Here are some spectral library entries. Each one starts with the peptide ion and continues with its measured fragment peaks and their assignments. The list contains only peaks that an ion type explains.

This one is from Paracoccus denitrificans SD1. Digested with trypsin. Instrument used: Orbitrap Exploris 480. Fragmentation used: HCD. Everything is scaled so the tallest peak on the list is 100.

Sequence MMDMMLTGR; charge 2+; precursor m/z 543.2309
-----
86.0970 <62> <Imm-L/I>
104.0532 <97> <Imm-M>
112.0871 <4> <Imm-R-NH3>
158.0928 <4> <y1-NH3>
175.1191 <18> <y1>
219.0792 <6> <internal MD-CO>
232.1400 <5> <y2>
235.0932 <68> <a2>
247.0751 <15> <internal MD>
263.0880 <18> <b2>
316.1619 <6> <y3-NH3>
333.1877 <15> <y3>
378.1147 <42> <b3>
446.2717 <27> <y4>
577.3125 <34> <y5>
708.3528 <42> <y6>
823.3798 <100> <y7>
954.4191 <35> <y8>
-----
How sure: 0.90